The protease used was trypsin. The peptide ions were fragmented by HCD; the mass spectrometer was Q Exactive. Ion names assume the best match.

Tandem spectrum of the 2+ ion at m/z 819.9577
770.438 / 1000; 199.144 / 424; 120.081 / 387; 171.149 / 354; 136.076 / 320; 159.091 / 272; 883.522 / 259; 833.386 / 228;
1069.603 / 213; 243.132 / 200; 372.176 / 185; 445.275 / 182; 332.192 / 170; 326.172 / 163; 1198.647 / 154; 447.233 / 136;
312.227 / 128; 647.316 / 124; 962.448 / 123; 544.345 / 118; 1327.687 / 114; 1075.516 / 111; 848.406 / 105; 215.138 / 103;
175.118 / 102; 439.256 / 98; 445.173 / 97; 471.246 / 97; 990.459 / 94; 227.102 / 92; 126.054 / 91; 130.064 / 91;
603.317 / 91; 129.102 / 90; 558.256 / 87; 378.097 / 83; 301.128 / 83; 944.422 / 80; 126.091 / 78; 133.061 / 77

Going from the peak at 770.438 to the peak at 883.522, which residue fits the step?
Measured gap 113.084 versus residue mass 113.084: a match to leucine or isoleucine (L/I).

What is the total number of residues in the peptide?
Residue count: 14.

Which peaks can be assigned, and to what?
129.102,y1-H2O
159.091,imm(W)
171.149,a2
199.144,b2
215.138,internal IE-CO
227.102,internal PE
243.132,internal IE
312.227,b3
326.172,internal PEV
332.192,y3
372.176,internal IEE
439.256,internal LPEV
445.173,internal EEW
445.275,y4
471.246,internal VIEE
544.345,y5
558.256,internal IEEW
770.438,y7
883.522,y8
1069.603,y9
1198.647,y10
1327.687,y11

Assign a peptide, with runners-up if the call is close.
VVIEEWLPEVLGQK - 0.99

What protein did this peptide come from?
GH11385p (Irc, Q9VEP8), residues 418 to 431.

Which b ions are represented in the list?
b2 and b3.